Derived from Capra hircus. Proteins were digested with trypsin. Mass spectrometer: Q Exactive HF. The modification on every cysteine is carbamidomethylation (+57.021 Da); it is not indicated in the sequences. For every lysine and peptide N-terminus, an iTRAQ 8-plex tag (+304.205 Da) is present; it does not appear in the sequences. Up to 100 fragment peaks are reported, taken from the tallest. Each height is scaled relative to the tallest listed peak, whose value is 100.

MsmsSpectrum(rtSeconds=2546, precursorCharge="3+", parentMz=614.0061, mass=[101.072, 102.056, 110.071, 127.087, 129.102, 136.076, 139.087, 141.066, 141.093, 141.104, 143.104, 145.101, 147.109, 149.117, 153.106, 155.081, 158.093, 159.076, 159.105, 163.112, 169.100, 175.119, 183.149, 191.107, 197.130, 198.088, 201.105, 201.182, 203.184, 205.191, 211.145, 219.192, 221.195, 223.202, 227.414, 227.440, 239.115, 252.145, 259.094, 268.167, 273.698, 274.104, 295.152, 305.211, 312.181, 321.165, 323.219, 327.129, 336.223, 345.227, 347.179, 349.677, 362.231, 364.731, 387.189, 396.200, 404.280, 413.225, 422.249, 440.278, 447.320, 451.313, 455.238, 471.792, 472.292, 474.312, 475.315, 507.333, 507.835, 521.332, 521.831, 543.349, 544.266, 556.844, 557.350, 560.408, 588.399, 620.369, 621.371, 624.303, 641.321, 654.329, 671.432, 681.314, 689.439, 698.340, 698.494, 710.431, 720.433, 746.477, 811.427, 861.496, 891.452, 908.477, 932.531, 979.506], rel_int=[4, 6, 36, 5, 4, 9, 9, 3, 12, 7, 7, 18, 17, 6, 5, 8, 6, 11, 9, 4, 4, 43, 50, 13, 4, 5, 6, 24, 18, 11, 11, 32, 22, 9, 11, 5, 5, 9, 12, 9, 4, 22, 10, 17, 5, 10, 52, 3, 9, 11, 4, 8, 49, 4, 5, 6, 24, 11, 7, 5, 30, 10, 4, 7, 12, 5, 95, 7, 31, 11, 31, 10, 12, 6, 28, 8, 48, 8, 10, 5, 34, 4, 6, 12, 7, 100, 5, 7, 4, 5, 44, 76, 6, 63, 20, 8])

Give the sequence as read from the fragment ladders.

The precursor at m/z 614.0061 with charge 3+ has a neutral mass of 1838.996 Da.

y ions: C-terminus first, starting mass water plus a proton (19.018):
y1 175.119: +156.101 = R
y2 312.181: +137.062 = H
y3 413.225: +101.044 = T
y4 544.266: +131.041 = M
y5 641.321: +97.055 = P
y6 698.340: +57.019 = G
y7 811.427: +113.087 = L/I
y8 908.477: +97.050 = P
y9 979.506: +71.029 = A
Interval from the last y ion to the full peptide (MH+): 860.50 = residues left unassigned

For the b series, read from the N-terminus and start from a proton (1.007):
b1 362.231: +361.224 = G with the terminal +304.21
b2 475.315: +113.084 = L/I
b3 588.399: +113.084 = L/I
b4 689.439: +101.040 = T
b5 746.477: +57.038 = G
b6 861.496: +115.019 = D
b7 932.531: +71.035 = A

Peptide matched to the spectrum: GLLTGDAPLGPMTHR, computed mass 1838.998 Da. The masses do not tell L from I, so that choice is not read from the ladders.

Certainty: high
Peak assignments: 110.071: H immonium | 127.087: GP-28 internal | 141.066: TG-18 internal | 155.081: GP internal | 158.093: y_1-17 | 159.076: TG internal | 175.119: y_1 | 183.149: PL-28 internal | 211.145: PL internal | 239.115: TH internal | 268.167: PLG internal | 274.104: TGD internal | 295.152: y_2-17 | 305.211: cleaved tag | 312.181: y_2 | 321.165: y_5^2 | 349.677: y_6^2 | 362.231: b_1 | 387.189: LTGD internal | 396.200: y_3-17 | 413.225: y_3 | 447.320: a_2 | 475.315: b_2 | 544.266: y_4 | 560.408: a_3 | 588.399: b_3 | 624.303: y_5-17 | 641.321: y_5 | 671.432: b_4-18 | 681.314: y_6-17 | 689.439: b_4 | 698.340: y_6 | 746.477: b_5 | 811.427: y_7 | 861.496: b_6 | 891.452: y_8-17 | 908.477: y_8 | 932.531: b_7 | 979.506: y_9